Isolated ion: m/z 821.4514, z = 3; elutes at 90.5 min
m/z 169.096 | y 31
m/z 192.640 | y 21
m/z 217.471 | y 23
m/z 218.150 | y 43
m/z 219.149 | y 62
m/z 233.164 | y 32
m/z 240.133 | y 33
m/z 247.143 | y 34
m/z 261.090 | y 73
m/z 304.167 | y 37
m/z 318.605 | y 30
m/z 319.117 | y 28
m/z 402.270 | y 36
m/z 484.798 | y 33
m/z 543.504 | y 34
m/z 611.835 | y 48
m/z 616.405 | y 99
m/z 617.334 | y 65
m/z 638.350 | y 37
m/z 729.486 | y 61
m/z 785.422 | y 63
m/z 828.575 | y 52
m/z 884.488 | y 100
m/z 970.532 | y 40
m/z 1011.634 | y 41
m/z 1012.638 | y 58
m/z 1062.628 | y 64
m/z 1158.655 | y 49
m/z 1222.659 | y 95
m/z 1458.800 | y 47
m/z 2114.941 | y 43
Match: FVGAELPAVIGSVC[+57.0215]SM[+15.9949]VITILAAK (90%)
Modified residues: carbamidomethylation on C14 and oxidation on M16; Theoretical neutral mass: 2461.3324 Da; Bonds covered: 11 of 23; From protein: L-lactate permease (ANACAC_01343, B0MCQ1); Location: 232-255; Species: Anaerostipes caccae; Neutral mass: 2461.332 Da; Residues the ladder does not order: F1-V2, A4-L6, P7-A8, I10-V13, S15-V17, T19-I20, L21-A22, A23-K24
Annotated peaks: 169.096 int(PA), 218.150 y2, 219.149 a2, 247.143 b2, 304.167 b3, 402.270 y4, 611.835 y11++, 616.405 y6, 617.334 b6, 729.486 y7, 785.422 b8, 884.488 b9, 1062.628 y10, 1158.655 y11-CH4SO, 1222.659 y11

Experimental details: Organisms in this study: Anaerostipes caccae and Pseudoramibacter alactolyticus. Sample conditions: material: cells; time: mid-exponential phase. Proteins were cut into peptides with trypsin. The instrument in this experiment was Q Exactive; ions were fragmented by HCD.